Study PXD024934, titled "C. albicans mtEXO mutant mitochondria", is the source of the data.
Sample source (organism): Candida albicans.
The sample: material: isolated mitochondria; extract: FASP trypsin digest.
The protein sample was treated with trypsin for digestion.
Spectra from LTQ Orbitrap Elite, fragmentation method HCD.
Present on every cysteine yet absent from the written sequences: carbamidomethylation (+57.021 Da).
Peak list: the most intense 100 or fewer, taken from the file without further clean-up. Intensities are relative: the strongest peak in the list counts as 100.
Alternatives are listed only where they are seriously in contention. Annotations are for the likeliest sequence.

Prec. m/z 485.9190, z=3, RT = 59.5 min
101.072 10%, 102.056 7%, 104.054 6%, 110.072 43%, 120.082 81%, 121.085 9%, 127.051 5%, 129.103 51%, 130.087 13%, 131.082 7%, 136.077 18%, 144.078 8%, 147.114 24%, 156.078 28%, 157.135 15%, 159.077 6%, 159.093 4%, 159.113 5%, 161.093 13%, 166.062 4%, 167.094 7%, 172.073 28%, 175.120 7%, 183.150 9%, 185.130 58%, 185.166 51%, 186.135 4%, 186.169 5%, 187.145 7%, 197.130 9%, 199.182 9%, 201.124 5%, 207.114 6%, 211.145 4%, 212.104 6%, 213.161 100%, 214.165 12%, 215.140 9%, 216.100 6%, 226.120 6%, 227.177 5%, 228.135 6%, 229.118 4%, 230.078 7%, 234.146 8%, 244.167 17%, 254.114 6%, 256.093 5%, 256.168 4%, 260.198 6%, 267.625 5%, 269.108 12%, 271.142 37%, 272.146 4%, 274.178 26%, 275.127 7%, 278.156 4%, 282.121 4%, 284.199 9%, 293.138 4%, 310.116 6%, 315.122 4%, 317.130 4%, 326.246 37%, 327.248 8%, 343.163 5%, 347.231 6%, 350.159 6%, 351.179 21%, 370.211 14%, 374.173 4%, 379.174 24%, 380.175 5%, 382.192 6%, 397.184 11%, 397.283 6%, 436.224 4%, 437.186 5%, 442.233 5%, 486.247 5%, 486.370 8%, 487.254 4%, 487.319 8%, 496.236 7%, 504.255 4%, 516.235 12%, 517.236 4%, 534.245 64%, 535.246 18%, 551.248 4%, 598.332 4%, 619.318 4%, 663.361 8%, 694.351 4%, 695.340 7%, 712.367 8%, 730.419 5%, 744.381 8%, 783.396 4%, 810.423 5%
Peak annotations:
  110.072 immonium H
  144.078 a2
  156.078 y1
  172.073 b2
  254.114 b3-NH3
  256.168 int(GVV)
  267.625 y5 2+
  271.142 b3
  272.146 b3 13C
  275.127 y2-H2O
  282.121 int(SGH)
  293.138 y2
  343.163 int(IDN)
  350.159 y3
  370.211 b4
  379.174 int(PSGH)
  380.175 int(PSGH) 13C
  442.233 int(VIDN)
  516.235 y5-H2O
  517.236 y5-H2O 13C
  534.245 y5
  535.246 y5 13C
  694.351 b7-H2O
  695.340 b7-NH3
  712.367 b7
  744.381 y7
Sequences that fit:
1. NGVVIDNPLPSGHH: 0.99
Modifications: none
Molecular formula: C63H98N20O20
Cleavages seen: 8 of 13
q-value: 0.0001
Source protein: NADH dehydrogenase [ubiquinone] flavoprotein 1, mitochondrial (NDH51, Q59TD5)
Residues: 477-490
Order not fixed by the main ion series: N1-G2, I5-N7, P8-L9, P10-S11